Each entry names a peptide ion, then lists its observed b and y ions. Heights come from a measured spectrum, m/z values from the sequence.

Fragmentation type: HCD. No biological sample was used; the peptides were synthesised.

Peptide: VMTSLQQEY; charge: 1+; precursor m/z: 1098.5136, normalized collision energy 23
182.081 30 y1
231.116 20 b2
311.124 40 y2
332.164 50 b3
419.196 50 b4
439.182 170 y3
532.280 250 b5
567.241 500 y4
660.339 679 b6
680.325 140 y5
767.357 120 y6
788.397 689 b7
868.405 220 y7
917.440 999 b8
999.445 30 y8

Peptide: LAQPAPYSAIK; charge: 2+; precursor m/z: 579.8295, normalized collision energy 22
147.113 20 y1
185.128 120 b2
313.187 380 b3
339.695 40 y6²⁺
375.213 20 y7²⁺
418.266 10 y4
423.740 60 y8²⁺
481.277 20 b5
487.769 190 y9²⁺
523.287 10 y10²⁺
678.382 80 y6
749.419 30 y7
846.472 999 y8
974.531 30 y9

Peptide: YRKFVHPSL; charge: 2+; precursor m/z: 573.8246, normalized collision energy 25
219.134 30 y2
298.171 20 b4²⁺
316.187 849 y3
416.235 150 b6²⁺
453.246 50 y4
464.761 170 b7²⁺
508.277 330 b8²⁺
694.404 150 b5
827.477 50 y7
831.462 999 b6

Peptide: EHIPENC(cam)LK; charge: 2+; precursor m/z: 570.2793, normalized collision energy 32
147.113 30 y1
267.109 629 b2
380.193 380 b3
380.687 20 y6²⁺
420.228 40 y3
505.758 20 y8²⁺
534.270 90 y4
663.313 30 y5
760.366 999 y6
873.450 210 y7
880.362 10 b7

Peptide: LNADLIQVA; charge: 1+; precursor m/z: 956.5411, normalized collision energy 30
228.134 220 b2
299.171 310 b3
317.182 120 y3
414.198 999 b4
527.282 879 b5
640.366 250 b6
768.425 110 b7
867.493 160 b8

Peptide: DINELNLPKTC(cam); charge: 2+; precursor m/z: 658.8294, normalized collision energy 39
179.048 210 y1
229.118 350 b2
280.096 579 y2
343.161 310 b3
408.191 200 y3
472.204 160 b4
505.244 999 y4
585.288 20 b5
618.328 100 y5
732.371 50 y6
845.455 30 y7
1088.541 20 y9

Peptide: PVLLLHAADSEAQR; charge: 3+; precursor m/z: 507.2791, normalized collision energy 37
175.119 180 y1
197.128 340 b2
303.178 20 y2
310.213 240 b3
337.223 130 b6²⁺
372.742 20 b7²⁺
374.215 210 y3
423.297 220 b4
492.728 529 y9²⁺
503.257 50 y4
536.381 90 b5
549.270 80 y10²⁺
590.289 609 y5
605.812 30 y11²⁺
662.354 60 y12²⁺
705.316 310 y6
711.889 30 y13²⁺
776.353 709 y7
847.390 999 y8
984.449 420 y9
1097.533 150 y10
1210.617 30 y11

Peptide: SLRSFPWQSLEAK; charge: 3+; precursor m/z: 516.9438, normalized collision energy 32
147.113 70 y1
201.123 70 b2
218.150 250 y2
296.166 50 b5²⁺
344.692 460 b6²⁺
347.193 90 y3
357.224 40 b3
437.732 90 b7²⁺
444.257 70 b4
460.277 100 y4
479.753 90 y8²⁺
501.761 50 b8²⁺
547.309 639 y5
591.325 999 b5
674.854 30 y11²⁺
675.367 440 y6
688.378 50 b6
701.859 40 b12²⁺
861.446 120 y7
874.457 220 b7
958.499 30 y8
1002.516 10 b8

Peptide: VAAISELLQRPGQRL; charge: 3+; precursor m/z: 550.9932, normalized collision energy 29
171.113 350 b2
242.150 230 b3
355.234 20 b4
427.751 20 y7²⁺
484.293 50 y8²⁺
540.835 80 y9²⁺
570.336 30 y5
605.357 110 y10²⁺
648.873 899 y11²⁺
684.393 50 b7
705.415 370 y12²⁺
740.933 999 y13²⁺
776.452 430 y14²⁺

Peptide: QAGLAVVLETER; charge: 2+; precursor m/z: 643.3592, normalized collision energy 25
175.119 30 y1
200.103 220 b2
257.124 130 b3
370.208 190 b4
405.209 80 y3
423.240 30 y7²⁺
441.246 130 b5
534.252 190 y4
540.314 130 b6
639.382 30 b7
647.336 470 y5
746.404 999 y6
845.473 709 y7
916.510 769 y8
1029.594 90 y9
1086.615 410 y10
1157.652 80 y11

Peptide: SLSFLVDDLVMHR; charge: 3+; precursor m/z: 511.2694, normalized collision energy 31
175.119 270 y1
201.123 739 b2
222.113 20 y3²⁺
271.647 30 y4²⁺
288.155 150 b3
312.178 240 y2
328.189 100 y5²⁺
385.703 80 y6²⁺
435.224 20 b4
443.218 869 y3
492.750 370 y8²⁺
542.287 490 y4
548.308 20 b5
549.292 519 y9²⁺
622.826 190 y10²⁺
655.371 270 y5
666.342 549 y11²⁺
770.398 330 y6
885.425 999 y7
984.493 619 y8
1097.577 240 y9

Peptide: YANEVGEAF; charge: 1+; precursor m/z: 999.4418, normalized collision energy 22
235.108 10 b2
237.123 20 y2
349.151 90 b3
423.187 30 y4
478.193 500 b4
522.256 310 y5
577.262 999 b5
634.283 190 b6
651.298 80 y6
763.326 649 b7
765.341 160 y7
834.363 939 b8
836.378 10 y8

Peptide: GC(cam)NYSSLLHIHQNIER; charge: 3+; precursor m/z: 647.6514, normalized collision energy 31
175.119 100 y1
218.059 370 b2
332.102 140 b3
398.707 30 y6²⁺
455.249 20 y7²⁺
495.166 30 b4
523.778 290 y8²⁺
531.289 70 y4
580.320 200 y9²⁺
636.862 110 y10²⁺
659.347 160 y5
680.378 390 y11²⁺
723.894 999 y12²⁺
796.406 490 y6
805.426 579 y13²⁺
862.447 939 y14²⁺
909.490 270 y7
1046.549 310 y8
1159.633 80 y9

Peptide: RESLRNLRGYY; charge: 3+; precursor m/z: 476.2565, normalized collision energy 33
182.081 999 y1
321.688 250 b5²⁺
471.251 250 y7²⁺
571.309 749 y9²⁺
635.831 500 y10²⁺
785.394 500 y6